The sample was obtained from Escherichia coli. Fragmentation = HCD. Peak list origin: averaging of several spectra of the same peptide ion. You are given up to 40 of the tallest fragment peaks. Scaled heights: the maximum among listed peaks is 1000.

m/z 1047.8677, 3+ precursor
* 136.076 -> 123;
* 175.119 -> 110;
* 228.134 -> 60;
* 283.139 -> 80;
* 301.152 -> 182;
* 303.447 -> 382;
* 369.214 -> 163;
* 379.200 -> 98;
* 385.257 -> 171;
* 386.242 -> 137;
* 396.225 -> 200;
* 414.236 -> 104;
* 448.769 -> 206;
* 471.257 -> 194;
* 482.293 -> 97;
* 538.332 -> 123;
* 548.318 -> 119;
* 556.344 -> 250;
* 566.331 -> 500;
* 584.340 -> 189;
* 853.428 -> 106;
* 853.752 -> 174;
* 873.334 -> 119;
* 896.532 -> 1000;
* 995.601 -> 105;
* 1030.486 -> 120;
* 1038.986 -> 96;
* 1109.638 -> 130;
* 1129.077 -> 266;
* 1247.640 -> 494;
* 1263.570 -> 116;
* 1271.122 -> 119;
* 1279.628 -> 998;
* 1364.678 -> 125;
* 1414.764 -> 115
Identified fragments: 175.119 -> y1 +R | 385.257 -> y3 +PL | 896.532 -> y9 | 448.769 -> y9++ | 995.601 -> y10 +V | 1109.638 -> y11 +N | 1414.764 -> y14 +YAA | 1129.077 -> y22++ | 1279.628 -> y25++ +PGM(+15.99) | 1364.678 -> y27++ +GI | 301.152 -> b4 | 414.236 -> b5 +I | 471.257 -> b6 +G | 584.340 -> b7 +I | 1247.640 -> y25-CH4SO++ | 1271.122 -> y25-NH3++ | 283.139 -> b4-H2O | 396.225 -> b5-H2O | 566.331 -> b7-H2O | 386.242 -> a5 | 556.344 -> a7 | 228.134 -> int(GIG) | 136.076 -> imm Y
Call: GSVGIGIPGM(+15.99)PETEDGTLYAANVPAASGKPLR
Certainty: high
Modified residues: oxidation on M10
Formula: C136H221N37O46S
Theoretical neutral mass: 3140.5812 Da
Bonds covered: 11 of 31
Protein match: N-acetyl-D-glucosamine kinase (nagK, P75959)
Position in protein: 58-89
Taxon: Escherichia coli